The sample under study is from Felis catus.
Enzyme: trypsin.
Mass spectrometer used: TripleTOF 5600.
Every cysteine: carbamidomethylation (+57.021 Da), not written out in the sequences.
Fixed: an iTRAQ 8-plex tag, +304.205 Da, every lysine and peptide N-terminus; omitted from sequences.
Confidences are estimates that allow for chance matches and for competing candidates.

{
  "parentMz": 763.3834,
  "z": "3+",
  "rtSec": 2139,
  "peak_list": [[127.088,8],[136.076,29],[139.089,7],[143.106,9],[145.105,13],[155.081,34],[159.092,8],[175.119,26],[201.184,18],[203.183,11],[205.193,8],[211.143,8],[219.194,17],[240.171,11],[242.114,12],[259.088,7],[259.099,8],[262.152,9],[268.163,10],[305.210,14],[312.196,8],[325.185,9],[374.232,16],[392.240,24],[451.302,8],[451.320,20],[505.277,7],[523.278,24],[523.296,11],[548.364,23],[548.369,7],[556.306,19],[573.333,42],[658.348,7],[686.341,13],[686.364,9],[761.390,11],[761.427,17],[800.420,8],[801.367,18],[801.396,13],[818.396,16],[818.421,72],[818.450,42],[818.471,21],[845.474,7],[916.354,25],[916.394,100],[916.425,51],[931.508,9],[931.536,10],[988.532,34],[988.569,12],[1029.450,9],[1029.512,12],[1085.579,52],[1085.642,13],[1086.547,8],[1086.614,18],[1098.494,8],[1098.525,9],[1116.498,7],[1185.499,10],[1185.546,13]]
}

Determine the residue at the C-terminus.
Arginine, R.

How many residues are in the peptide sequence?
19 amino acid residues.

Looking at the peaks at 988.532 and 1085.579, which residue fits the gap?
The two peaks differ by 97.047; this matches proline (P), residue mass 97.053.

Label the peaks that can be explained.
b5 at 916.394; y8 at 818.421; y11 at 1085.579; y5 at 573.333; internal PG at 155.081; y10 at 988.532; immonium Y at 136.076; y1 at 175.119; b1 at 392.240; b2 at 523.278; y5-NH3 at 556.306; b4 at 801.367; y7 at 761.427; intact tag at 305.210; y8-NH3 at 801.396; b3 at 686.341; b8-H2O at 1185.546; internal PGL at 268.163; y9 at 931.508; y2 at 262.152; internal PGLG at 325.185; internal PL at 211.143; b7-H2O at 1098.494; y8-H2O at 800.420; a3 at 658.348; b2-H2O at 505.277; b7 at 1116.498

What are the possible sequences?
SMYDDISSPGLGSTPLTSR
Confidence: secure
Not ruled out: -